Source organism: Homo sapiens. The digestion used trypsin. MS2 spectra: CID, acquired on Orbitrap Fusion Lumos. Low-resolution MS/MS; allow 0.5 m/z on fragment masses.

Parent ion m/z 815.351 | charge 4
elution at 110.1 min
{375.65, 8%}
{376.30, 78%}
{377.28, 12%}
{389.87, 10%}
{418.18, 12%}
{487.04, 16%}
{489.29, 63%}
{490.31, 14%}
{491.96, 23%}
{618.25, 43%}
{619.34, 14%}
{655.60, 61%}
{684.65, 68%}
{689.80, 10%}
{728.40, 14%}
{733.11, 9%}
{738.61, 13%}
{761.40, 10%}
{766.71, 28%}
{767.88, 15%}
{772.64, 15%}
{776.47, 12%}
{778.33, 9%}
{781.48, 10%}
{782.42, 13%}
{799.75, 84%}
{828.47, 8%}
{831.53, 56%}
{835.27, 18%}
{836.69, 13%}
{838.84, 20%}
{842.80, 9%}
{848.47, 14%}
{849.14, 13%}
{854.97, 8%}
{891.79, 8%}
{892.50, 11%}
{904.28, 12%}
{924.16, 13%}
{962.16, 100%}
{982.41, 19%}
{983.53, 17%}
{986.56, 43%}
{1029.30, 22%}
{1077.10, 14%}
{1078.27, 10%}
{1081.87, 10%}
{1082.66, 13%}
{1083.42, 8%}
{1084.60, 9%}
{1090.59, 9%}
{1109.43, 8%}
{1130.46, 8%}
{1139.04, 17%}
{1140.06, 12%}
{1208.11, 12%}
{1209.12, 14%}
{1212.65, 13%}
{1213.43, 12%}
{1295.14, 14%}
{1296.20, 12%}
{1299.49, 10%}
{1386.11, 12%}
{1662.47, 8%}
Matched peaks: 376.30: y1; 377.28: y1 iso1; 389.87: y4++ or a3; 418.18: b3 or y5++; 487.04: b4-H3PO4; 489.29: y2; 490.31: y2 iso1; 491.96: y6++; 618.25: y3; 619.34: y3 iso1; 655.60: y14+++; 684.65: y15+++; 733.11: b6-H3PO4; 761.40: y4-NH3; 778.33: y4; 782.42: b13-H3PO4++; 799.75: y11++; 831.53: b13++; 835.27: y5; 962.16: b7; 982.41: y6; 986.56: y22+++; 1029.30: y23+++; 1077.10: b8; 1078.27: b8 iso1; 1082.66: b17++ or y16-H2O++; 1139.04: b18++; 1208.11: b9; 1212.65: b19++; 1295.14: b10; 1296.20: b10 iso1
Sequence: (ac)-MEDS(ph)MDMDMSPLRPQNYLFGC(cam)ELK(tmt) 80%; alternatively (ac)-MEDSMDMDMS(ph)PLRPQNYLFGC(cam)ELK(tmt) 20%
Localization is not certain.
Precursor neutral mass: 3257.375 Da